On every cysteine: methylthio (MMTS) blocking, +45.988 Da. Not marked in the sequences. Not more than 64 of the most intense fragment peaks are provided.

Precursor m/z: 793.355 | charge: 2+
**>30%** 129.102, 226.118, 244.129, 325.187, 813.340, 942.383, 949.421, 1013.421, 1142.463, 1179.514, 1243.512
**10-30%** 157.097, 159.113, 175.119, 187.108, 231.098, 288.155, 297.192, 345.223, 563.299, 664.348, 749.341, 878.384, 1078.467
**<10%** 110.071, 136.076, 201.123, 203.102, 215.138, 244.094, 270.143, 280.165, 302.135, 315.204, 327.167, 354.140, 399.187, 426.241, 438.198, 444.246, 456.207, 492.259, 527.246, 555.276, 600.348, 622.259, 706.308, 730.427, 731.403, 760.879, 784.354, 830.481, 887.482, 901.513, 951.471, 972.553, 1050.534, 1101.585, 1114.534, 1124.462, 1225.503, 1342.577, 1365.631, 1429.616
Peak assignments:
175.119  y1 +R
345.223  y3 +GL
492.259  y4 +M[Oxidation]
563.299  y5 +A
664.348  y6 +T
813.340  y7 +C
942.383  y8 +E
1013.421  y9 +A
1142.463  y10 +E
1243.512  y11 +T
622.259  y11^2+
1342.577  y12 +V
1429.616  y13 +S
157.097  b2 +GV
244.129  b3 +S
444.246  b5 +VT
600.348  y6-CH4SO
749.341  y7-CH4SO
878.384  y8-CH4SO
949.421  y9-CH4SO
1078.467  y10-CH4SO
1124.462  y10-H2O
1179.514  y11-CH4SO
1225.503  y11-H2O
706.308  y13-H2O^2+
226.118  b3-H2O
325.187  b4-H2O
555.276  b6-H2O
129.102  a2
784.354  parent-H2O^2+
159.113  internal VS-CO
187.108  internal VS
201.123  internal VT
203.102  internal TE-CO
231.098  internal TE
270.143  internal SVT-H2O
288.155  internal SVT
302.135  internal TEA
Best match: GVSVTEAECTAM[Oxidation]GLR (confident)
Protein match: RCG20363, isoform CRA_a (Mtarc1, A6JGP5) | Position in protein: 74-88 | Taxon: Rattus norvegicus | Precursor neutral mass: 1584.695 Da | Residues the ladder does not order: G1-V2, G13-L14

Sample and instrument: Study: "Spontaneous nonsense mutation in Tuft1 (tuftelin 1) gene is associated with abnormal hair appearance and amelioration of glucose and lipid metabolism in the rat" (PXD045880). The analysed material came from Rattus norvegicus. Recorded for this sample: strain: BXH6 recombinant inbred; material: liver; genotype: wild type. Protein digestion was performed with trypsin. Acquisition details: instrument Orbitrap Exploris 480, fragmentation HCD.